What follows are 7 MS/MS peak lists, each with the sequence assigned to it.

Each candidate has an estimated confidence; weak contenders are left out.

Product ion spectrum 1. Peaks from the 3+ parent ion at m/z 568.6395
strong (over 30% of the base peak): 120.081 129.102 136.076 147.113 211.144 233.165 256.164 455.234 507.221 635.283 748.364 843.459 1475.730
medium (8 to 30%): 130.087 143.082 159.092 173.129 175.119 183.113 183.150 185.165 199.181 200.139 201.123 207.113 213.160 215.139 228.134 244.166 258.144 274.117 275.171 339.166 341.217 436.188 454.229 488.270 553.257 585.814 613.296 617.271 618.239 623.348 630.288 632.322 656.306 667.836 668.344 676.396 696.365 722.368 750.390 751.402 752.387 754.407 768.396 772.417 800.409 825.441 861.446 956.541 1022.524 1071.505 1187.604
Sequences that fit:
* KVSIEAGSALIQAC[Carbamidomethyl]EK (prob. 90%)
Precursor mass error: +2.5 ppm
Bond coverage: 7 of 15
Labelled peaks: 129.102 y1-H2O, 748.364 y6, 635.283 y5, 843.459 b9, 147.113 y1, 507.221 y4, 211.144 b2-NH3, 956.541 b10, 825.441 b9-H2O, 130.087 y1-NH3, 258.144 y2-H2O, 861.446 y7, 754.407 b8-H2O, 436.188 y3, 630.288 y12-NH3++, 617.271 y5-H2O, 772.417 b8

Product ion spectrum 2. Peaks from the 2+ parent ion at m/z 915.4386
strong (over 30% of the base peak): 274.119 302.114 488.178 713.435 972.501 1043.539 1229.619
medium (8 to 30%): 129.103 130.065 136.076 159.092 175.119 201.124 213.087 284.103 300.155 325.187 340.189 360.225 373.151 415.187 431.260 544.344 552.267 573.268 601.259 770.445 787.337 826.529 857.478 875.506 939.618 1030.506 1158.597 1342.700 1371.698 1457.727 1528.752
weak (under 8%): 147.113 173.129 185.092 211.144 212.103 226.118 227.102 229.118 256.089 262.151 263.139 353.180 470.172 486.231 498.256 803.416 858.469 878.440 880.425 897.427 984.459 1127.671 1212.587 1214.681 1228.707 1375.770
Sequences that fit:
* DWADIWADSPELANVK (prob. 99%)
Precursor mass error: -0.3 ppm
Bond coverage: 12 of 15
Labelled peaks: 1229.619 y11, 302.114 b2, 488.178 b4, 1043.539 y10, 274.119 a2, 972.501 y9, 373.151 b3, 770.445 y7, 857.478 y8, 159.092 imm. W, 129.103 y1-H2O, 601.259 b5, 1342.700 y12, 431.260 y4, 1457.727 y13, 360.225 y3, 284.103 b2-H2O, 573.268 a5, 787.337 b6, 201.124 int DI-CO, 544.344 y5, 1528.752 y14, 340.189 int PEL, 300.155 int ADI, 227.102 int PE, 1212.587 y11-NH3, 147.113 y1, 229.118 int DI, 470.172 b4-H2O, 185.092 int SP

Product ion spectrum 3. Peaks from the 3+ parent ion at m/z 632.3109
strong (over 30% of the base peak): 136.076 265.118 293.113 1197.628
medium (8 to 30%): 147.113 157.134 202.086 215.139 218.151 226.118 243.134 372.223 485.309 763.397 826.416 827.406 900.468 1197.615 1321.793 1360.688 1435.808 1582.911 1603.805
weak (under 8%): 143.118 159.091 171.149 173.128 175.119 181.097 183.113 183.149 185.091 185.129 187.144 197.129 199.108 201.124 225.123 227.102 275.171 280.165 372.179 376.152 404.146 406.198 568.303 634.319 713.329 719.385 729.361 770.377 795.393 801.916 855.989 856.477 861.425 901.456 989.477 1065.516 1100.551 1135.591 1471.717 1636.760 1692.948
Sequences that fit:
* YELEYPSIHYDLPQK (prob. 99%)
Precursor mass error: -2.1 ppm
Bond coverage: 9 of 14
Labelled peaks: 136.076 imm. Y, 265.118 a2, 1197.628 y10, 293.113 b2, 1360.688 y11, 243.134 int EL, 372.223 y3, 215.139 int EL-CO, 763.397 y6, 485.309 y4, 147.113 y1, 226.118 int PQ, 406.198 b3, 275.171 y2, 225.123 int EL-H2O, 173.128 int SI-CO, 1471.717 y12-H2O, 713.329 int PSIHYD, 372.179 int ELE, 183.113 int SI-H2O, 201.124 int SI, 185.091 int PS, 801.916 y13++

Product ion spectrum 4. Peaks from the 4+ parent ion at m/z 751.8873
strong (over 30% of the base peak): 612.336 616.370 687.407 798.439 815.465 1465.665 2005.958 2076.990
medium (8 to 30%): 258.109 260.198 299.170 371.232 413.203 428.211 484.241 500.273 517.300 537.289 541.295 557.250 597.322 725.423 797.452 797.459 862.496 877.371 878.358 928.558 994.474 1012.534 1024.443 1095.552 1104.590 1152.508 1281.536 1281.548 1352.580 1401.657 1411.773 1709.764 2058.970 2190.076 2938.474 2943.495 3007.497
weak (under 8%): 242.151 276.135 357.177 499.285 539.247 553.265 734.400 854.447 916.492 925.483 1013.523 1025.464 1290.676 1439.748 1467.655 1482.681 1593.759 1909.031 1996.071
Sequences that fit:
* KLDM[Oxidation]NSGDFQEAIKPISDAIQAVQEIK (prob. 99%)
Precursor mass error: -0.7 ppm
Bond coverage: 14 of 26
Labelled peaks: 815.465 y7, 2076.990 b19, 2005.958 b18, 687.407 y6, 798.439 y7-NH3, 1465.665 b13, 616.370 y5, 797.452 y7-H2O, 877.371 b8, 517.300 y4, 1352.580 b12, 484.241 int PISDA, 2058.970 b19-H2O, 2190.076 b20, 500.273 y4-NH3, 258.109 int QE, 260.198 y2, 413.203 int PISD, 1024.443 b9, 994.474 b18-H2O++, 1095.552 b20++, 928.558 y8, 1152.508 b10, 862.496 y16++, 597.322 int PISDAI, 1281.536 b11, 371.232 y3-H2O, 299.170 int QAV, 1411.773 y13, 499.285 y4-H2O, 357.177 int VQE, 276.135 int FQ, 1593.759 b14, 242.151 int IQ

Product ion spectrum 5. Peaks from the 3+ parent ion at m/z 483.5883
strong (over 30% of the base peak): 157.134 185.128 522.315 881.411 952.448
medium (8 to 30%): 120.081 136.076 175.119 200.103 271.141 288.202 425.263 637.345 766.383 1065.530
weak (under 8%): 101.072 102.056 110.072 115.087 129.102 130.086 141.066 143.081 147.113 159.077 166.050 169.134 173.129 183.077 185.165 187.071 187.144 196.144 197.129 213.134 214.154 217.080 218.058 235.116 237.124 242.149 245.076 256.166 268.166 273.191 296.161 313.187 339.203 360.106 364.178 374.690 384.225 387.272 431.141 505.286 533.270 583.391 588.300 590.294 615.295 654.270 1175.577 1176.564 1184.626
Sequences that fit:
* LAAQLADEDPHLR (prob. 99%)
Precursor mass error: +0.8 ppm
Bond coverage: 11 of 12
Labelled peaks: 522.315 y4, 952.448 y8, 185.128 b2, 881.411 y7, 157.134 a2, 200.103 int AQ, 1065.530 y9, 175.119 y1, 288.202 y2, 766.383 y6, 271.141 int AAQ, 637.345 y5, 425.263 y3, 384.225 b4, 1176.564 y10-NH3, 101.072 imm. Q, 313.187 int AQL, 143.081 int AA, 214.154 int QL-CO, 110.072 imm. H, 187.071 int AD, 245.076 int DE, 256.166 b3, 213.134 y3++, 588.300 y10-H2O++, 115.087 int AA-CO, 374.690 y6-H2O++, 533.270 y9++, 431.141 int ADED, 242.149 int QL, 360.106 int DED, 505.286 y4-NH3, 102.056 imm. E, 1175.577 y10-H2O, 217.080 int DE-CO, 159.077 int AD-CO

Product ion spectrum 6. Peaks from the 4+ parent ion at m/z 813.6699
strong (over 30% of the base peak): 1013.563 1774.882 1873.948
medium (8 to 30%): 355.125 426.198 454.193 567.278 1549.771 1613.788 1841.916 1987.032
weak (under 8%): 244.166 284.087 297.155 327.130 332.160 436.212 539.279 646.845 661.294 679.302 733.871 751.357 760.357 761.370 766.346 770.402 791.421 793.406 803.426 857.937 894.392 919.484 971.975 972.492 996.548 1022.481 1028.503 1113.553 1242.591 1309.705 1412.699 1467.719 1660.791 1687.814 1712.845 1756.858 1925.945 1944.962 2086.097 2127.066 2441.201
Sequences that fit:
* [Acetyl]-SEPHSVSGAKPAYIFVETPAQPLSNTEKPK (prob. 90%)
Precursor mass error: -0.2 ppm
Bond coverage: 12 of 29
Labelled peaks: 1013.563 y9, 1841.916 b17, 1613.788 b15, 1309.705 y12, 803.426 y7, 297.155 int PAQ, 894.392 b9, 1022.481 b10, 1925.945 b18-NH3, 770.402 y14++, 971.975 b18++, 332.160 int PAY, 733.871 b14++, 661.294 b6-H2O, 244.166 y2, 1712.845 b16, 646.845 y12-NH3++, 766.346 b7, 996.548 y9-NH3, 679.302 b6

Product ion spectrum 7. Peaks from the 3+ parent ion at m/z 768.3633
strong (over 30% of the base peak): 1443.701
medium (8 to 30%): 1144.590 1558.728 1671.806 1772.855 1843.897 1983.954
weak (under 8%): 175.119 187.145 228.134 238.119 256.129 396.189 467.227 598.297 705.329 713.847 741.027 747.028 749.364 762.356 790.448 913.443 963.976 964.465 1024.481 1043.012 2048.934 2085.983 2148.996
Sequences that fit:
* GPTGM[Oxidation]ATLDPSDLNYRPYYR (prob. 99%)
Precursor mass error: -0.3 ppm
Bond coverage: 10 of 19
Labelled peaks: 1443.701 y11, 1843.897 y15, 1772.855 y14, 1144.590 y8, 1983.954 y17-CH4SO, 1671.806 y13, 1558.728 y12, 1024.481 y17++, 2148.996 y18, 175.119 y1, 713.847 y11-NH3++, 256.129 b3, 396.189 b5-CH4SO, 762.356 prec-H2O+++, 747.028 prec-CH4SO+++, 467.227 b6-CH4SO, 238.119 b3-H2O, 598.297 y4, 228.134 a3, 913.443 y15-H2O++

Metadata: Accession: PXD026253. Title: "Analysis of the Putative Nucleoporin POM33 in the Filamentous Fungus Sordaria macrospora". The sample analysed here came from Sordaria macrospora. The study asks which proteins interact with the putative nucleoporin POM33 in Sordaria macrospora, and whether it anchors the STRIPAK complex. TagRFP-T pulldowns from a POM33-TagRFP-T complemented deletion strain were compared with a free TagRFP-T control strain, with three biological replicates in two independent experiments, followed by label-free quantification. The peptides result from digestion with trypsin. What were the spectra measured on? Q Exactive HF. Peaks come from MaxQuant's processed lists, in which most multiply charged fragments are given as 1+.